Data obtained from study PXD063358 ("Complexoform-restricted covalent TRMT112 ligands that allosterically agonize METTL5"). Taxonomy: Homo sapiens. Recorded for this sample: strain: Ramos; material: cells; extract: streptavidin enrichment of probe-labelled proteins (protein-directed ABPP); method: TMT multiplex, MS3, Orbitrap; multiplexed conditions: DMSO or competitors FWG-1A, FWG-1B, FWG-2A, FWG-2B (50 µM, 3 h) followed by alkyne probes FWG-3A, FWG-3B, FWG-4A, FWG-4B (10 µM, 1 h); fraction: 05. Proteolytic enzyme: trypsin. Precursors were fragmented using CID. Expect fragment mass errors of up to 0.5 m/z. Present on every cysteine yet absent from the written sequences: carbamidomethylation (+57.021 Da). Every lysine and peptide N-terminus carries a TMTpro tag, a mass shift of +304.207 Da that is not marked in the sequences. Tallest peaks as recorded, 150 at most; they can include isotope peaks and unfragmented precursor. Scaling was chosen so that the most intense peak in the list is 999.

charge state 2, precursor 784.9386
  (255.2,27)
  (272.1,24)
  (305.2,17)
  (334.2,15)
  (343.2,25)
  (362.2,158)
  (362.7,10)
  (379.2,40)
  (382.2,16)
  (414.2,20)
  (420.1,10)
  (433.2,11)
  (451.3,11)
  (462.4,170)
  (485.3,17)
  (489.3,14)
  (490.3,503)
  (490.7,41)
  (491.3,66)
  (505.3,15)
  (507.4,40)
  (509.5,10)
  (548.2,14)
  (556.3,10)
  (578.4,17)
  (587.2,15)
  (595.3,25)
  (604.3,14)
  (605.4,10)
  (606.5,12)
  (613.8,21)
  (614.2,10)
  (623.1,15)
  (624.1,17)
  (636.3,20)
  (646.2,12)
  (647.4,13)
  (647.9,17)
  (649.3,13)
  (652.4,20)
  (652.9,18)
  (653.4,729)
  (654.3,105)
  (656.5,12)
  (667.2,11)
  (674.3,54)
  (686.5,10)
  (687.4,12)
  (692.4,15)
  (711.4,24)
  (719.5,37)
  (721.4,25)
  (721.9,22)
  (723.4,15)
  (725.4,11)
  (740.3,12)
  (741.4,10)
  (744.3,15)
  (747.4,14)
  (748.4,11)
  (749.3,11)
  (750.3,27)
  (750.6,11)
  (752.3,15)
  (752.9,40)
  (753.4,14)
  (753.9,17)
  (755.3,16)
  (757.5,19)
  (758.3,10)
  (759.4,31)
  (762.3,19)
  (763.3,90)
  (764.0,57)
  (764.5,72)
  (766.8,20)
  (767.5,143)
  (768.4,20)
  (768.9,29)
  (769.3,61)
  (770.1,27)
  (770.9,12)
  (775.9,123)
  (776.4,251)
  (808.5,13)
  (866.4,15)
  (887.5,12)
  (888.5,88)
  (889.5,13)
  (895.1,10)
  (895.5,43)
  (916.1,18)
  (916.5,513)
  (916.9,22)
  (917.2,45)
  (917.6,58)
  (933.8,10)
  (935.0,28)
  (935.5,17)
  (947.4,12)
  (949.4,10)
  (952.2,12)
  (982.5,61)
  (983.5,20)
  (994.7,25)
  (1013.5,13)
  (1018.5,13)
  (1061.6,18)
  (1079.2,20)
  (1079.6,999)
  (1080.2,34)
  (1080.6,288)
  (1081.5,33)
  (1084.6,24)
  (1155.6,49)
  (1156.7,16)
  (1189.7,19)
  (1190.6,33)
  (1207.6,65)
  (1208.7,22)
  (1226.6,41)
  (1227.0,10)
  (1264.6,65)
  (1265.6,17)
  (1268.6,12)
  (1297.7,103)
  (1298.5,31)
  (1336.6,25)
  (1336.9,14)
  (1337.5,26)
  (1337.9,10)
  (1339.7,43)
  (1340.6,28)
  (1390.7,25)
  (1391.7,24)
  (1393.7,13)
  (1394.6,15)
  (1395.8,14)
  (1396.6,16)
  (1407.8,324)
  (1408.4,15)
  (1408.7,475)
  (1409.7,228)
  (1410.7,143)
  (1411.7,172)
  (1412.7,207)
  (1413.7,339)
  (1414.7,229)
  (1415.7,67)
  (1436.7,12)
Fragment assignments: y(2) 272.1; y(3) 343.2; y(4) 414.2; y(7) 653.4; y(9) 895.5; y(10) 982.5; y(11) 1079.6; y(12) 1207.6; b(1) 362.2; b(2) 490.3; b(4) 674.3; b(6) 916.5; b(8) 1084.6; b(9) 1155.6; b(10) 1226.6; b(11) 1297.7; y(2)-NH3 255.2; y(12)-NH3 1190.6; b(5)-H2O 769.3; a(2) 462.4; a(5) 759.4; a(6) 888.5; precursor-H2O++ 775.9; y(7) isotope 654.3; y(10) isotope 983.5; b(9) isotope 1156.7
Putative peptide: GQPSLEPAAAAPR
Reliability: 99%
Modifications: only the fixed ones; Theoretical neutral mass: 1567.8643 Da; Explained intensity: 44%; Backbone bonds with an ion: 9 of 12; Protein match: Torsin-4A (TOR4A, Q9NXH8); Protein's organism: Homo sapiens